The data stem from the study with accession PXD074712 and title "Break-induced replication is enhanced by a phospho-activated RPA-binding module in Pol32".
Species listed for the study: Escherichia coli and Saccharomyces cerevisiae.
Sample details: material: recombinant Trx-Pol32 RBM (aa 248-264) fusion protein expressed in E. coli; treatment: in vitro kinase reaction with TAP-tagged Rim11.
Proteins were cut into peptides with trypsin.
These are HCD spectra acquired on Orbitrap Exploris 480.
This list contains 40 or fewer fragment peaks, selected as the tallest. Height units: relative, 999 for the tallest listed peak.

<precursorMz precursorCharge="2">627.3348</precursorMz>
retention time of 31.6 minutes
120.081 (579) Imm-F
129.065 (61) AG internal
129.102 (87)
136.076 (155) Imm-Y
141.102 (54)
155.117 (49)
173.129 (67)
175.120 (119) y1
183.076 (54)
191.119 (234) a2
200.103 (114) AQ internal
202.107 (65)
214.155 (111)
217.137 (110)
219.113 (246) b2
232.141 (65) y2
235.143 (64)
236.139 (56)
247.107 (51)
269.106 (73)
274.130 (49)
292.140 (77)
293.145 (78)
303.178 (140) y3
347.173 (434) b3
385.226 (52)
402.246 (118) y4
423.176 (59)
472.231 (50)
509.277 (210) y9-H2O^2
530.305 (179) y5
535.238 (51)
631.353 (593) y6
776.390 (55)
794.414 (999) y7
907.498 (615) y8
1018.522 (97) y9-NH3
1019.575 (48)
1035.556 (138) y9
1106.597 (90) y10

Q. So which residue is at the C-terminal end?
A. That is arginine (R).

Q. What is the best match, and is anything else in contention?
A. FAQLYTQVAGR
Posterior probability: 0.99
Next best: none found

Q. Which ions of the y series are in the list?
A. y1, y2, y3, y4, y5, y6, y7, y8, y9 and y10.

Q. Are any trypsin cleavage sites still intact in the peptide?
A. None were missed.